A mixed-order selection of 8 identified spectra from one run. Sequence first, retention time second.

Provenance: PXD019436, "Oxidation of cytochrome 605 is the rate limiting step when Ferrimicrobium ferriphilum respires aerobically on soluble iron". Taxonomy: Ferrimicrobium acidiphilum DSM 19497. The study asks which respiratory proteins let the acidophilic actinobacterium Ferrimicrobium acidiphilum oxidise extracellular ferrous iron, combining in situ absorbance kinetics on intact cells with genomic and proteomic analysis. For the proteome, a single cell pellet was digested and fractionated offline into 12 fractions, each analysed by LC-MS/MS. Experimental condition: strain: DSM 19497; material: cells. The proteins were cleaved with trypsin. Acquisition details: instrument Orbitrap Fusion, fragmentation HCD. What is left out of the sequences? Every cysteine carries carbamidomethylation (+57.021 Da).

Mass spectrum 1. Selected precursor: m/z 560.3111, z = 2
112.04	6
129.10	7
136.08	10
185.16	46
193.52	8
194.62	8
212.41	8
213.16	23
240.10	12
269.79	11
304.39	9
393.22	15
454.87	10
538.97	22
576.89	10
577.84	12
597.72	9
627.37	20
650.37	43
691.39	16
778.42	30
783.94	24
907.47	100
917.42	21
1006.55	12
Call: LVEQGSLFAR
Chance of being right: 99%
Matched peaks: 185.16 a2, 213.16 b2, 393.22 y3, 650.37 y6, 778.42 y7, 907.47 y8, 1006.55 y9
tR = 28.1 min

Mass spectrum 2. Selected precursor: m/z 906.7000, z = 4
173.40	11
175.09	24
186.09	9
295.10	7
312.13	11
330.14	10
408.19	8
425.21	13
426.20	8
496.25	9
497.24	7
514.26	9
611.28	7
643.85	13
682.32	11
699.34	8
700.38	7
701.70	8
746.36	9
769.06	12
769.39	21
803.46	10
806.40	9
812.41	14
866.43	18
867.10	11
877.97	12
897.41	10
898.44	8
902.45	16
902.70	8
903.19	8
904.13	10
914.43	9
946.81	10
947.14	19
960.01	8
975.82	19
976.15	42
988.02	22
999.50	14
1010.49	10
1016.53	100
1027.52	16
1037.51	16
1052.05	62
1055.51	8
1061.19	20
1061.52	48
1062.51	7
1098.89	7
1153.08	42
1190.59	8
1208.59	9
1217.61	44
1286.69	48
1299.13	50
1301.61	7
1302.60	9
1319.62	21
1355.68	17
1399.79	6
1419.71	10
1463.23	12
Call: ANGSIANASGALYEW[+15.9949]AGGYAFHLPTVADAGKIEASK
Chance of being right: 90%
Matched peaks: 186.09 b2, 312.13 b4-H2O, 330.14 b4, 425.21 b5-H2O, 426.20 b5-NH3, 496.25 b6-H2O, 497.24 b6-NH3, 514.26 b6, 611.28 b7-NH3, 643.85 y13(2+), 682.32 b8-NH3, 699.34 b8, 701.70 y21(3+), 769.06 y22(3+), 769.39 y22(3+) 13C, 803.46 y8, 866.43 y24(3+), 877.97 y17(2+), 897.41 b11-NH3, 902.45 prec-NH3(4+), 902.70 prec-NH3(4+) 13C, 904.13 y25(3+), 914.43 b11, 946.81 y27(3+), 947.14 y27(3+) 13C, 975.82 y28(3+), 976.15 y28(3+) 13C, 988.02 y19(2+), 999.50 y29(3+), 1010.49 b12-NH3, 1016.53 y20(2+), 1027.52 b12, 1037.51 y30(3+), 1052.05 y21(2+), 1061.19 y31(3+), 1061.52 y31(3+) 13C, 1098.89 y32(3+), 1153.08 y22(2+), 1190.59 b13, 1208.59 y23-H2O(2+), 1217.61 y23(2+), 1286.69 y13, 1299.13 y24(2+), 1301.61 b14-H2O, 1302.60 b14-NH3, 1319.62 b14, 1355.68 y25(2+), 1399.79 y14, 1419.71 y27(2+), 1463.23 y28(2+)
tR = 42.2 min

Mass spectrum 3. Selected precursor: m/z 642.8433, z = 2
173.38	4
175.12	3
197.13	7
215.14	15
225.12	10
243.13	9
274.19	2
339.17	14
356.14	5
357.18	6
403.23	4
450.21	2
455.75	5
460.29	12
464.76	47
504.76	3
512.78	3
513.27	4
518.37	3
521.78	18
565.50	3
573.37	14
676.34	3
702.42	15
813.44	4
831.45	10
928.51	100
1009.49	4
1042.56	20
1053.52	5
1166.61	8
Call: ELNPEEISVVR
Chance of being right: 99%
Matched peaks: 175.12 y1, 215.14 a2, 225.12 b2-H2O, 243.13 b2, 274.19 y2, 339.17 b3-H2O, 356.14 internal-PEE, 357.18 b3, 455.75 y8-H2O(2+), 460.29 y4, 464.76 y8(2+), 512.78 y9-H2O(2+), 513.27 y9-NH3(2+), 521.78 y9(2+), 573.37 y5, 702.42 y6, 813.44 y7-H2O, 831.45 y7, 928.51 y8, 1042.56 y9
tR = 31.2 min

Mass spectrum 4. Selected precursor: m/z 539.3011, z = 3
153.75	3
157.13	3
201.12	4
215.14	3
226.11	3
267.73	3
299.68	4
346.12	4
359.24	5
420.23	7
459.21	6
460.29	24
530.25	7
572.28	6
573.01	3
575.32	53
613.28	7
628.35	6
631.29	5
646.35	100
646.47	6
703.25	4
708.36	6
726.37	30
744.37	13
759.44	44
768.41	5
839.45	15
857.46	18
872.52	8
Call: LSQ[+0.9840]EIATLLADTLAR
Chance of being right: 95%
Matched peaks: 201.12 b2, 215.14 internal-TL, 346.12 internal-SQ[+0.9840]E, 359.24 y3, 459.21 b4, 460.29 y4, 575.32 y5, 628.35 y6-H2O, 646.35 y6, 726.37 b7-H2O, 744.37 b7, 759.44 y7, 839.45 b8-H2O, 857.46 b8, 872.52 y8
tR = 48.8 min

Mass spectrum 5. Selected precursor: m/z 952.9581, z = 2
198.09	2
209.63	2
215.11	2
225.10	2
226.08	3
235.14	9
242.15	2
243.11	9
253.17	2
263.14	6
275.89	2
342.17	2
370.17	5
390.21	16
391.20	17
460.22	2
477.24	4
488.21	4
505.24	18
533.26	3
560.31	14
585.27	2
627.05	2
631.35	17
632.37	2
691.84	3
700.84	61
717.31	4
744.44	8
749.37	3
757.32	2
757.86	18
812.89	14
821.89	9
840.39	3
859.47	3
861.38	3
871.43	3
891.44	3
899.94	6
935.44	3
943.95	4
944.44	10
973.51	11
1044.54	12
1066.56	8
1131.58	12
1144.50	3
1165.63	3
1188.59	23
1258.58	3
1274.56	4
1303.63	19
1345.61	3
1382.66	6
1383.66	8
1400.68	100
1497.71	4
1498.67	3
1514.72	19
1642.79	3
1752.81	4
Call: YVQNPN[+0.9840]GSANDIAGITNR
Chance of being right: 99%
Matched peaks: 215.11 internal-QN-CO, 235.14 a2, 242.15 internal-IAG, 243.11 internal-QN, 263.14 b2, 390.21 y3, 391.20 b3, 477.24 a4, 488.21 b4-NH3, 505.24 b4, 560.31 y5, 585.27 b5-NH3, 631.35 y6, 691.84 y14-H2O(2+), 700.84 y14(2+), 744.44 y7, 757.32 b7-NH3, 757.86 y15(2+), 812.89 y16-H2O(2+), 821.89 y16(2+), 859.47 y8, 861.38 b8, 871.43 y17(2+), 943.95 prec-H2O(2+), 944.44 prec-NH3(2+), 973.51 y9, 1044.54 y10, 1131.58 y11, 1188.59 y12, 1274.56 b12, 1303.63 y13, 1345.61 b13, 1382.66 y14-H2O, 1383.66 y14-NH3, 1400.68 y14, 1497.71 b15-H2O, 1498.67 b15-NH3, 1514.72 y15
tR = 27.5 min

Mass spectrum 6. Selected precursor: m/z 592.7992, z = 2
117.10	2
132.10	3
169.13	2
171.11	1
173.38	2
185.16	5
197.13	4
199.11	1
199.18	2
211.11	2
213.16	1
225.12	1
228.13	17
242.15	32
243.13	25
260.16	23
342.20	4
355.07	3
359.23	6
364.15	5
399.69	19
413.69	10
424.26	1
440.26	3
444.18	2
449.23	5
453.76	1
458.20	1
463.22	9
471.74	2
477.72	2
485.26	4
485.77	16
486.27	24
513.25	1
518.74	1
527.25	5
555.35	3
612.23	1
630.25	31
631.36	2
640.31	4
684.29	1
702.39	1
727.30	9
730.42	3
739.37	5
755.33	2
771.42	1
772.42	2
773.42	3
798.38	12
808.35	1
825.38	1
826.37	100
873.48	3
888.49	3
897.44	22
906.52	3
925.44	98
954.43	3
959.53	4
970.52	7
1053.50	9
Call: ADDRGDPVVQL
Chance of being right: 99%
Matched peaks: 132.10 y1, 169.13 internal-PV-CO, 197.13 internal-PV, 228.13 internal-VQ, 242.15 y2-H2O, 243.13 y2-NH3, 260.16 y2, 342.20 y3-NH3, 359.23 y3, 364.15 b7(2+), 413.69 b8(2+), 424.26 internal-PVVQ, 444.18 internal-DDRG, 458.20 b4, 463.22 b9(2+), 527.25 b10(2+), 555.35 y5, 630.25 b6, 727.30 b7, 798.38 a8, 808.35 b8-H2O, 826.37 b8, 897.44 a9, 925.44 b9, 1053.50 b10
tR = 32.4 min

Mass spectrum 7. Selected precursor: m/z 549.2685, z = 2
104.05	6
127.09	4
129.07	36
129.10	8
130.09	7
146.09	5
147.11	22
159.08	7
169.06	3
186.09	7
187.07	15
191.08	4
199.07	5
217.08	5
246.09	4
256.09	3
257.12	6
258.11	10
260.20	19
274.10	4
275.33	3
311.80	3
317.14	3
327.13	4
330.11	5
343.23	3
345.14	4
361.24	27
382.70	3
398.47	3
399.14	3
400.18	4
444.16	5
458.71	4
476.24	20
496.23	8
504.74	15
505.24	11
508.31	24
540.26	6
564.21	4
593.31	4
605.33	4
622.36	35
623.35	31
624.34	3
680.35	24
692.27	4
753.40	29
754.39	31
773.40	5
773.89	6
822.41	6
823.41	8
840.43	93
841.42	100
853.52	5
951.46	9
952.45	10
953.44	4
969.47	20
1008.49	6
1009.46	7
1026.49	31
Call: AGQ[+0.9840]SMNFTLK
Chance of being right: 98%
Matched peaks: 104.05 immonium M, 129.07 b2, 129.10 y1-H2O, 130.09 y1-NH3, 147.11 y1, 159.08 internal-GQ[+0.9840]-CO, 187.07 internal-GQ[+0.9840], 199.07 internal-Q[+0.9840]S-H2O, 217.08 internal-Q[+0.9840]S, 246.09 internal-MN, 256.09 internal-GQ[+0.9840]S-H2O, 258.11 b3, 260.20 y2, 274.10 internal-GQ[+0.9840]S, 327.13 b4-H2O, 343.23 y3-H2O, 345.14 b4, 361.24 y3, 476.24 y8-H2O(2+), 504.74 y9-H2O(2+), 505.24 y9-NH3(2+), 508.31 y4, 540.26 prec-H2O(2+), 605.33 y5-NH3, 622.36 y5, 753.40 y6, 822.41 y7-H2O, 823.41 y7-NH3, 840.43 y7, 951.46 y8-H2O, 952.45 y8-NH3, 969.47 y8, 1009.46 y9-NH3, 1026.49 y9
tR = 28.3 min

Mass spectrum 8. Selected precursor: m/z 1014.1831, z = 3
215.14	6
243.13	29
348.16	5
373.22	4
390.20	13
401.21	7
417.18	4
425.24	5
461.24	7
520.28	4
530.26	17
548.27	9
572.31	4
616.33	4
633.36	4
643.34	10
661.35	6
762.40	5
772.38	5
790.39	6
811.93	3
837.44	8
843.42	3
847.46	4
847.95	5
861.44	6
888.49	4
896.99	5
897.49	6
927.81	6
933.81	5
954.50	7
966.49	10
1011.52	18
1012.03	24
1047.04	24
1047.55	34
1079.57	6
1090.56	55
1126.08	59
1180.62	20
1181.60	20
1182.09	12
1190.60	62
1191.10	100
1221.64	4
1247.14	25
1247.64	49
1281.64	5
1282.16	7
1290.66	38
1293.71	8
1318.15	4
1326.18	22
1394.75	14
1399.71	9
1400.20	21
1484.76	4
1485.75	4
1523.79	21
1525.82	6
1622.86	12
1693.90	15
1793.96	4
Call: IEFASLEASANDVAVETITLQ[+0.9840]YEKLER
Chance of being right: 99%
Matched peaks: 215.14 a2, 243.13 b2, 348.16 internal-EFA, 390.20 b3, 461.24 b4, 520.28 a5, 530.26 b5-H2O, 548.27 b5, 633.36 a6, 643.34 b6-H2O, 661.35 b6, 762.40 y12(2+), 772.38 b7-H2O, 811.93 y13(2+), 837.44 y6, 843.42 b8-H2O, 847.46 y14(2+), 847.95 y14(2+) 13C, 861.44 b8, 896.99 y15(2+), 897.49 y15(2+) 13C, 954.50 y16(2+), 966.49 y7, 1011.52 y17(2+), 1012.03 y17(2+) 13C, 1047.04 y18(2+), 1047.55 y18(2+) 13C, 1079.57 y8, 1090.56 y19(2+), 1126.08 y20(2+), 1180.62 y9, 1182.09 y21-NH3(2+), 1190.60 y21(2+), 1191.10 y21(2+) 13C, 1247.14 y22(2+), 1247.64 y22(2+) 13C, 1281.64 y23-H2O(2+), 1290.66 y23(2+), 1293.71 y10, 1326.18 y24(2+), 1394.75 y11, 1399.71 y25(2+), 1400.20 y25(2+) 13C, 1523.79 y12, 1622.86 y13, 1693.90 y14
tR = 47.3 min